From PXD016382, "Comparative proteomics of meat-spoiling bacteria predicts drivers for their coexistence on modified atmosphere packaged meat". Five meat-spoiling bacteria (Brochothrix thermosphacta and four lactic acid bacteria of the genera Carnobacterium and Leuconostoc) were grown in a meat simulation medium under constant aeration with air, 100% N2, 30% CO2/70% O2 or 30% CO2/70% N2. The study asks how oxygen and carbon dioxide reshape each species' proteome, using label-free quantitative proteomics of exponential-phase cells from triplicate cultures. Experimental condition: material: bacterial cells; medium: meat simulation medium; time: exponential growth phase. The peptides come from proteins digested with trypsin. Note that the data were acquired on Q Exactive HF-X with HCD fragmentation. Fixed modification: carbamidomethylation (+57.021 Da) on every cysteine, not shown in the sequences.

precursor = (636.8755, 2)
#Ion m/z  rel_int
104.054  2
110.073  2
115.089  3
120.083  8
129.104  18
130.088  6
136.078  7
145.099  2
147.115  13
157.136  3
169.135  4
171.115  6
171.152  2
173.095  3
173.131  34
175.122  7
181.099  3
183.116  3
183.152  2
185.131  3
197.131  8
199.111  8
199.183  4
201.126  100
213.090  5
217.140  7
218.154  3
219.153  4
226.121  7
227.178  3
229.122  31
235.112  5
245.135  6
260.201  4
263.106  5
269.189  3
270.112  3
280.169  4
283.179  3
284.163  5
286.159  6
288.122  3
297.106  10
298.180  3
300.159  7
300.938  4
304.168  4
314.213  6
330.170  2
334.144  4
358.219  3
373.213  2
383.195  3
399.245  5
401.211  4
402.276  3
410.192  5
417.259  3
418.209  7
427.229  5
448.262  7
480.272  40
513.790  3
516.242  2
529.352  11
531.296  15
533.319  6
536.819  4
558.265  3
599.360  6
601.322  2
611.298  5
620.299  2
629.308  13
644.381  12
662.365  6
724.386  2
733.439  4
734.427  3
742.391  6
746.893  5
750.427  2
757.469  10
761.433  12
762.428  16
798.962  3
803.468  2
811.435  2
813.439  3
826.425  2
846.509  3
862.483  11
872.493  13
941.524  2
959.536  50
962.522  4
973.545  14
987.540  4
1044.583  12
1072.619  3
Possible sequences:
1) SLIPTVEMAIAK, 0.99
Molecular formula: C57H101N13O17S
Precursor error: +16.1 ppm
Backbone bonds with an ion: 9 of 11
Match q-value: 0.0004
Protein match: Response regulator (eutV, A0A1D2L2J6)
Location: 110-121
Species: Brochothrix thermosphacta
Measured neutral mass: 1271.736 Da
Residues the ladder does not order: S1-L2, A9-I10
Peak assignments: 104.054 -> imm. M | 129.104 -> y1-H2O | 130.088 -> y1-NH3 | 147.115 -> y1 | 173.131 -> a2 | 183.116 -> b2-H2O | 201.126 -> b2 | 218.154 -> y2 | 280.169 -> int(PTV-H2O) | 298.180 -> int(PTV) | 314.213 -> b3 | 330.170 -> int(TVE) | 402.276 -> y4 | 480.272 -> y9++ | 533.319 -> y5 | 536.819 -> y10++ | 558.265 -> int(PTVEM) | 629.308 -> int(PTVEMA) | 662.365 -> y6 | 761.433 -> y7 | 862.483 -> y8 | 941.524 -> y9-H2O | 959.536 -> y9 | 1072.619 -> y10
Probable co-eluting peptide: DLATDLIINER (2+, m/z 636.85): 175.122 -> y1 | 229.122 -> b2 | 300.159 -> b3 | 304.168 -> y2 | 401.211 -> b4 | 418.209 -> y3 | 531.296 -> y4 | 644.381 -> y5 | 757.469 -> y6 | 872.493 -> y7 | 973.545 -> y8 | 1044.583 -> y9